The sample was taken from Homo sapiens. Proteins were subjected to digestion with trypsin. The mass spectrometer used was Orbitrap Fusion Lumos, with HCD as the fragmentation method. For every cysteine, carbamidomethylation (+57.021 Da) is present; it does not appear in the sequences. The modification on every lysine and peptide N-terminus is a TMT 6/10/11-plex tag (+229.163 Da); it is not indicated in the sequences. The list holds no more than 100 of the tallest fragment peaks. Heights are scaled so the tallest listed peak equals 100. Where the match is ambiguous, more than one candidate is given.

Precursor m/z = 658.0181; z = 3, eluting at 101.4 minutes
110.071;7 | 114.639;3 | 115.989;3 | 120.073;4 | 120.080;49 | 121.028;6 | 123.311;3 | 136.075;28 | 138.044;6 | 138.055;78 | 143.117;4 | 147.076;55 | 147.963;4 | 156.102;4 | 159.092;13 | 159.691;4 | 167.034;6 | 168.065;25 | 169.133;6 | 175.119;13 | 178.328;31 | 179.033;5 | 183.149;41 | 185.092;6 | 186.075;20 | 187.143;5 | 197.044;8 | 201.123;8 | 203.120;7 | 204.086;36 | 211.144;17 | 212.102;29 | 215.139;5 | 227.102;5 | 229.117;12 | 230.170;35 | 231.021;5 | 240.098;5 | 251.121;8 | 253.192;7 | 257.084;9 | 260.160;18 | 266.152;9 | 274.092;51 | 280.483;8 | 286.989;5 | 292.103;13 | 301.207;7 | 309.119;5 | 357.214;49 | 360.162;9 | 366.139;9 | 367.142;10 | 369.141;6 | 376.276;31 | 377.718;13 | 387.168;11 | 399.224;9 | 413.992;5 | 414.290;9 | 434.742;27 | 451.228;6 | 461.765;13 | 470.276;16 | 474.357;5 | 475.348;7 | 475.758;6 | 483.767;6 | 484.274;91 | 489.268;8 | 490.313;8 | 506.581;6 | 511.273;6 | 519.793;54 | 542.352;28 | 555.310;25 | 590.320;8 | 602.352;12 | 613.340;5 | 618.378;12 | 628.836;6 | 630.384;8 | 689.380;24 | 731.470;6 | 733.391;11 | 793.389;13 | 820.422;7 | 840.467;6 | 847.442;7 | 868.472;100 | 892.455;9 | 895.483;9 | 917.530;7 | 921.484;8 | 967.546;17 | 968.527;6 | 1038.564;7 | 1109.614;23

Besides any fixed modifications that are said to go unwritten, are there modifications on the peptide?
No reportable modification.

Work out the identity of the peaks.
m/z 147.076: y1 +Q
m/z 260.160: y2 +I
m/z 357.214: y3 +P
m/z 301.207: b1 +A
m/z 414.290: b2 +L
m/z 542.352: b3 +Q
m/z 868.472: b6 +DPN
m/z 967.546: b7 +V
m/z 1038.564: b8 +A
m/z 1109.614: b9 +A
m/z 120.080: F immonium
m/z 230.170: whole tag

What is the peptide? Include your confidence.
ALQDPNVAAFMVEPIQ (very strong)

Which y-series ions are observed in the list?
y1, y2 and y3.

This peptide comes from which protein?
Ornithine aminotransferase, mitochondrial (OAT, P04181), residues 218 to 233.

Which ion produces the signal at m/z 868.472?
The peak at m/z 868.472 belongs to b6, i.e. the first 6 residues (ALQDPN), charge 1+.

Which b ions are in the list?
b1, b2, b3, b6, b7, b8 and b9.